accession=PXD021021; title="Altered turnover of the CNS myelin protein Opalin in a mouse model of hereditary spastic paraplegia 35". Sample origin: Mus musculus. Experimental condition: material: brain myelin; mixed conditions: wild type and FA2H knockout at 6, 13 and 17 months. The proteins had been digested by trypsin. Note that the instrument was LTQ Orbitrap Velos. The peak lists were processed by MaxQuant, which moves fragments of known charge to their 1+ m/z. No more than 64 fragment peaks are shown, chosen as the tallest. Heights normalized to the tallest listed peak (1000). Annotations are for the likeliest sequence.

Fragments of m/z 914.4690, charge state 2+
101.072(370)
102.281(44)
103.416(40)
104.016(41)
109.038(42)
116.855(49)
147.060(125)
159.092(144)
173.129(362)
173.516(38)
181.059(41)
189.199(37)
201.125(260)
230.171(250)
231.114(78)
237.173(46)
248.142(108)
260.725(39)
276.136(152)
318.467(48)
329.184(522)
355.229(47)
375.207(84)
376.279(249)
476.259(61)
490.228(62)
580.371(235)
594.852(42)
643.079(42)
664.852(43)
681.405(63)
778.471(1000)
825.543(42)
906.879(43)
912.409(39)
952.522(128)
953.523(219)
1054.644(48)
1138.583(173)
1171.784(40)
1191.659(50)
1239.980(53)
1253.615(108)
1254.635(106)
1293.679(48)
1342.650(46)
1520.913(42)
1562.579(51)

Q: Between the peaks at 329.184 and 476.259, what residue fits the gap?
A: A difference of 147.075 is observed; it matches phenylalanine (F), residue mass 147.068.

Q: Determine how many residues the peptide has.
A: 13 residues in total.

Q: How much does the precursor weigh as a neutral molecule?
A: Multiplying (m/z − 1.00728) by 2 gives a neutral mass of 1826.923 Da.

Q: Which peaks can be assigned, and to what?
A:
ion	m/z
y1 +K[+229.1629]	376.279
y3 +GF	580.371
y5 +PT	778.471
y6 +C[+71.0371]	952.522
y7 +W	1138.583
y8 +D	1253.615
b2 +SI	201.125
b3 +Q	329.184
b4 +F	476.259
a2	173.129
internal QF-CO	248.142
internal QF	276.136
internal QFV	375.207
Imm-Q	101.072
Imm-W	159.092
cleaved tag	230.171

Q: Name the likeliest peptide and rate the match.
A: SIQFVDWC[+71.0371]PTGFK[+229.1629] 0.99